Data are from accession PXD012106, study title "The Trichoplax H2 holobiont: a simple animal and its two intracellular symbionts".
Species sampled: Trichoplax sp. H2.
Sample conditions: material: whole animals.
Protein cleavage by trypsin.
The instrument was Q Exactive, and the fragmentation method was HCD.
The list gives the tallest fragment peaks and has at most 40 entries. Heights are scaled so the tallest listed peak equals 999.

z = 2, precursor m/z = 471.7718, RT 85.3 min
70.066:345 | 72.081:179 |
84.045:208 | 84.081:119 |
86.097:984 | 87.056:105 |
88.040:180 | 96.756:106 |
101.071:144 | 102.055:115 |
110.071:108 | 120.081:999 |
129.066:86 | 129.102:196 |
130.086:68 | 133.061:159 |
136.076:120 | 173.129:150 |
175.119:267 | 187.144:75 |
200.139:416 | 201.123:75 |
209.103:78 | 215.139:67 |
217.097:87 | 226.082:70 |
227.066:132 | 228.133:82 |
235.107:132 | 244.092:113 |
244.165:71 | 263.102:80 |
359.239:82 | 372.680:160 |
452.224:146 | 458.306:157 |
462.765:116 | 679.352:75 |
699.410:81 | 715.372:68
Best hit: QDQIVIAR
Reliability: 0.99
Calculated mass: 941.5294 Da
Precursor mass error: -0.4 ppm
Backbone bonds with an ion: 4 of 7
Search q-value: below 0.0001
Protein match: Tr-type G domain-containing protein (TRIADDRAFT_53763, B3RQ36)
Residues: 508-515
Neutral mass: 941.529 Da
Assigned peaks:
175.119: y1+
359.239: y3+
458.306: y4+
244.092: b2+
226.082: b2-H2O+
227.066: b2-NH3+
101.071: a1+
462.765: precursor-H2O++
72.081: immonium V
84.045: immonium Q-NH3
86.097: immonium L/I
88.040: immonium D